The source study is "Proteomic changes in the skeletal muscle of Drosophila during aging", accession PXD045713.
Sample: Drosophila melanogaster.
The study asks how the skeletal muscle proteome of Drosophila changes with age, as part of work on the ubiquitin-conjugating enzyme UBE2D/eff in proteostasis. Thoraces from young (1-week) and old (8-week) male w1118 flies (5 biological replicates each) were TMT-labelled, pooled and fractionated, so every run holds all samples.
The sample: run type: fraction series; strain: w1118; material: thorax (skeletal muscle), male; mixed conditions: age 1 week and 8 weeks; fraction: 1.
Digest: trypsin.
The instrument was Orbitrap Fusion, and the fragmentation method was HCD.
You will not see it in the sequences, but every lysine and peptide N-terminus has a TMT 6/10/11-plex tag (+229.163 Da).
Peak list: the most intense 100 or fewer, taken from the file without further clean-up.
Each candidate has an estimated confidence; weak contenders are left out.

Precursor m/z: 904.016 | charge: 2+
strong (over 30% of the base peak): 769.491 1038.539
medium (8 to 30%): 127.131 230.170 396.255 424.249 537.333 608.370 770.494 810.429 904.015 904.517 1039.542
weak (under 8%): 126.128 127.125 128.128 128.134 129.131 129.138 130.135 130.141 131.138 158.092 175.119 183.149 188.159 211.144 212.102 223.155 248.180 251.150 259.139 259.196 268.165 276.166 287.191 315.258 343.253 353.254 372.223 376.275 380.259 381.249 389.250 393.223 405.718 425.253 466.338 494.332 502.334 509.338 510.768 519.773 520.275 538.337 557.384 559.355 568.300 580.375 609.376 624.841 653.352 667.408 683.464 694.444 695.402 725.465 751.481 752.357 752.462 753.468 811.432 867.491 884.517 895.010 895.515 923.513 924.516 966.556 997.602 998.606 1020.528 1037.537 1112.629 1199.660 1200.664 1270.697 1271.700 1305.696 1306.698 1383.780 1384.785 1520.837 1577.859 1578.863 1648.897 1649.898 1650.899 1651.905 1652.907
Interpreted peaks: y1 at 175.12, y2 at 276.17, y3 at 389.25, y4 at 502.33, y5 at 559.36, y7 at 769.49, y8 at 884.52, y9 at 997.60, y10 at 1112.63, y11 at 1199.66, y12 at 1270.70, y13 at 1383.78, y14 at 1520.84, b1 at 287.19, b2 at 424.25, b3 at 537.33, b4 at 608.37, b5 at 695.40, b6 at 810.43, b7 at 923.51, b8 at 1038.54, b8++ at 519.77, b9++ at 568.30, b10++ at 624.84, b11 at 1305.70, b11++ at 653.35, y1-NH3 at 158.09, y2-NH3 at 259.14, y3-NH3 at 372.22, y7-H2O at 751.48, y7-NH3 at 752.46, y8-NH3 at 867.49, b8-H2O at 1020.53, b8-H2O++ at 510.77, a1 at 259.20, a2 at 396.26, a3 at 509.34, a4 at 580.38, a5 at 667.41, a7 at 895.52, parent-H2O++ at 895.01, parent++ at 904.02, internal PL-CO at 183.15, internal PL at 211.14, internal HL-CO at 223.16, internal HL at 251.15, internal PLG at 268.17, internal PLGI at 381.25, internal PLGIL at 494.33, whole tag at 230.17, tag reporter at 126.13, tag reporter at 127.13, tag reporter at 127.13, tag reporter at 128.13, tag reporter at 128.13, tag reporter at 129.13, tag reporter at 129.14, tag reporter at 130.14, tag reporter at 130.14, tag reporter at 131.14, b2 isotope at 425.25, b8++ isotope at 520.28, b3 isotope at 538.34, b4 isotope at 609.38, y7-NH3 isotope at 753.47, y7 isotope at 770.49, b6 isotope at 811.43, parent++ isotope at 904.52, b7 isotope at 924.52, y9 isotope at 998.61, b8 isotope at 1039.54, y11 isotope at 1200.66, y12 isotope at 1271.70, b11 isotope at 1306.70, y13 isotope at 1384.79
Leading candidate: GHLASDLDPLGILTR
Est. probability: 99%
Modifications: only the fixed ones | Calculated monoisotopic mass: 1806.0202 Da | Matched intensity: 92% | Bonds covered: 14 of 14 | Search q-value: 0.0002 | Species: Drosophila melanogaster | Observed mass: 1806.017 Da | Order not shown by the fragments: none